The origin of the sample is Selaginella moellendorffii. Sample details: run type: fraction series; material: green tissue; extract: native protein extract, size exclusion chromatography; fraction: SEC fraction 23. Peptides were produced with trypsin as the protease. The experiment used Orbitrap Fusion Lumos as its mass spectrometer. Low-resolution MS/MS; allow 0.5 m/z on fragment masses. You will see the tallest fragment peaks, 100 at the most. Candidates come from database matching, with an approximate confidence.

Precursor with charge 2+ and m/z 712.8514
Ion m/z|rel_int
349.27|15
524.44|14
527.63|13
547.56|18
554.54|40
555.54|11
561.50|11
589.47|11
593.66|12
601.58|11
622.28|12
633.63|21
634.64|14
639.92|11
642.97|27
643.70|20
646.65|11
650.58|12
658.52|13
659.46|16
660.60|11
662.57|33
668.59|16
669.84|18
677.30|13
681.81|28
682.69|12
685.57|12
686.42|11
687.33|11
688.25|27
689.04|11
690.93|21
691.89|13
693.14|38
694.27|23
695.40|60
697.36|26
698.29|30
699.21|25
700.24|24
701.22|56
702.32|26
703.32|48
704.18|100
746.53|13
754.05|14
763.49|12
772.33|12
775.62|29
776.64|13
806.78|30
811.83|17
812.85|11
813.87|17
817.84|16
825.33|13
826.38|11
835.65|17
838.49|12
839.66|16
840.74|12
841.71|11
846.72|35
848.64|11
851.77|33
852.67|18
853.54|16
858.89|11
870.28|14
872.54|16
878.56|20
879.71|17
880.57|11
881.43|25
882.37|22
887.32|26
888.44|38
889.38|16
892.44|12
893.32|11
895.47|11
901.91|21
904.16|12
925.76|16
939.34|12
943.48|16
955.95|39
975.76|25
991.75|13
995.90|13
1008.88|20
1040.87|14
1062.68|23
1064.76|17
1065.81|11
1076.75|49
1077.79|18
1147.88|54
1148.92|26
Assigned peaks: parent-H2O++ = 704.18, y11 = 1147.88, y10 = 1076.75, y8 = 846.72, y6 = 662.57, y7 = 775.62, y11 13C = 1148.92, y9 = 975.76, b10 = 1062.68, b8 = 878.56, y5 = 547.56, y10 13C = 1077.79, b3 = 349.27, b7-NH3 = 746.53, b9 = 991.75, y7 13C = 776.64, b7 = 763.49, b5-H2O = 561.50
Proposed peptide: NYATEALDLAESK
How sure: 99%
PTMs: none
Molecular formula: C61H97N15O24
Theoretical neutral mass: 1423.6831 Da
Explained intensity: 25%
Observed mass: 1423.688 Da
Order not shown by the fragments: N1-Y2, E11-K13